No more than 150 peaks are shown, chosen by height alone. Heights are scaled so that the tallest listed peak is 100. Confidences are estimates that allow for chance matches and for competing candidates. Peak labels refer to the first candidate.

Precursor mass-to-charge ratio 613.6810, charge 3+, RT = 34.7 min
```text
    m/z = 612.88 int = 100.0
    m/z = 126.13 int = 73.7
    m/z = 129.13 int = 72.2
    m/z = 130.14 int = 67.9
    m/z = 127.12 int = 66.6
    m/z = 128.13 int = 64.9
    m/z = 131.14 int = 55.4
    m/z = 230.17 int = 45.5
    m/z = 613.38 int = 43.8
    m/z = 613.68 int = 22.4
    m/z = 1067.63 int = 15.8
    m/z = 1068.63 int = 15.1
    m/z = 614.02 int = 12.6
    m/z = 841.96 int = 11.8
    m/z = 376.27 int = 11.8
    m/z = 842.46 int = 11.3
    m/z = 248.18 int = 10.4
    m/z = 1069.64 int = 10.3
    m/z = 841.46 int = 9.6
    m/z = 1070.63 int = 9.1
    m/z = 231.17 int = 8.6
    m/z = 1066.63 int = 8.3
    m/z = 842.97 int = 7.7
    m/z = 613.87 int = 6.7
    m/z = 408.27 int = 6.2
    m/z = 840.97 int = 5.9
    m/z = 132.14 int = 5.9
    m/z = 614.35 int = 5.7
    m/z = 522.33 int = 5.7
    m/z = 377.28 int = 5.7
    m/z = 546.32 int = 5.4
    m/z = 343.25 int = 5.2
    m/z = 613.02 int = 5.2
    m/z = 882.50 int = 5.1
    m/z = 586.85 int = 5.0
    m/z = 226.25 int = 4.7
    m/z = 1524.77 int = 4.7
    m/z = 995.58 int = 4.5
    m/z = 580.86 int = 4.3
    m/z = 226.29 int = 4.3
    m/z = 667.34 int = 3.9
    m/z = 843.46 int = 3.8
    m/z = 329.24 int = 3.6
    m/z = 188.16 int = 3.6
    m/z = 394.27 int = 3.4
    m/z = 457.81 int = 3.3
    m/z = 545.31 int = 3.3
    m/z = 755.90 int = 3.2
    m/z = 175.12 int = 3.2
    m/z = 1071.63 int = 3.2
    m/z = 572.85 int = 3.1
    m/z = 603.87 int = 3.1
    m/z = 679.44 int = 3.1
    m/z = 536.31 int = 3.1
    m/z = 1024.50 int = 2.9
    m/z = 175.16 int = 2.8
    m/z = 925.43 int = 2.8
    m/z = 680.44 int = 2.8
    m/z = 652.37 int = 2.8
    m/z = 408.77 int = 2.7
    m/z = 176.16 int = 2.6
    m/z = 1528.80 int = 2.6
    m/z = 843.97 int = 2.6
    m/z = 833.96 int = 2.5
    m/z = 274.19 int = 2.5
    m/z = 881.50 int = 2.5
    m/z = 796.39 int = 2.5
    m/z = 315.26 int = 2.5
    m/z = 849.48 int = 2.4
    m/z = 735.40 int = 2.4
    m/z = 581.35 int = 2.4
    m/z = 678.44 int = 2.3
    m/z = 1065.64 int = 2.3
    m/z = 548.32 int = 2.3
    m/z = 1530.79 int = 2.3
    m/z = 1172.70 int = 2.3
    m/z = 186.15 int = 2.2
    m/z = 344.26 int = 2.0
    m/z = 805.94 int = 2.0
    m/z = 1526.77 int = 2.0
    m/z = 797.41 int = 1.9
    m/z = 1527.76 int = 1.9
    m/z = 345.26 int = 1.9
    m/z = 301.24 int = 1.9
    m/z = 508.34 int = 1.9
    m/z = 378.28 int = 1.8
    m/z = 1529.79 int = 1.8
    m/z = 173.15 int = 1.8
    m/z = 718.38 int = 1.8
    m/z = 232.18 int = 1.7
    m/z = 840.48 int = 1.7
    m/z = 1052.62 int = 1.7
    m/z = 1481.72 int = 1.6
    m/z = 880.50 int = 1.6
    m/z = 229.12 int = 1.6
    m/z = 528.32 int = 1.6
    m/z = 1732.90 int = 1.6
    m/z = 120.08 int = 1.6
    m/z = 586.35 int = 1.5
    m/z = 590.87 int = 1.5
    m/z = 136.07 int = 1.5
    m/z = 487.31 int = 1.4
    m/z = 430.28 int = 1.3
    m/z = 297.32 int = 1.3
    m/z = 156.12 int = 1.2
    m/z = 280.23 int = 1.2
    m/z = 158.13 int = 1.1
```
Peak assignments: 376.27 (y1 +K[TMT6plex]), 536.31 (y2 +C[Carbamidomethyl]), 667.34 (y3 +M), 796.39 (y4 +E), 925.43 (y5 +E), 1024.50 (y6 +V), 755.90 (y8^2 +K[TMT6plex]E), 329.24 (b1 +[TMT6plex]-V), 408.27 (b3^2 +K[TMT6plex]E), 457.81 (b4^2 +V), 522.33 (b5^2 +E), 1172.70 (b6 +E), 586.85 (b6^2), 652.37 (b7^2 +M), 301.24 (a1), 613.68 (precursor^3), 230.17 (intact tag), 126.13 (reporter ion), 127.12 (reporter ion), 128.13 (reporter ion), 129.13 (reporter ion), 130.14 (reporter ion), 131.14 (reporter ion), 132.14 (reporter ion M+1), 231.17 (intact tag M+1), 232.18 (intact tag M+2), 377.28 (y1 M+1), 378.28 (y1 M+2), 408.77 (b3^2 M+1), 614.02 (precursor^3 M+1), 614.35 (precursor^3 M+2)
Putative IDs: {"[TMT6plex]-VK[TMT6plex]EVEEMC[Carbamidomethyl]K[TMT6plex]": "secure"}
PTMs: a TMT 6/10/11-plex tag on the N-terminus, a TMT 6/10/11-plex tag on K2, carbamidomethylation on C8 and a TMT 6/10/11-plex tag on K9
Elemental formula: C71[13C]12H142N15[15N]3O23S2
Monoisotopic mass: 1838.0250 Da
Precursor error: -2.1 ppm
Precursor neutral mass: 1838.021 Da
Order taken from the database: K2-E3

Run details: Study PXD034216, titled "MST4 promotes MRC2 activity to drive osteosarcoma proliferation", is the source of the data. Organism(s): Homo sapiens. Sample conditions: strain: SaOS-2; material: osteosarcoma cells; tmt mix: MST4 overexpression and empty vector control, three replicates each. The proteins had been digested by trypsin. Which instrument and fragmentation? Orbitrap Fusion and HCD.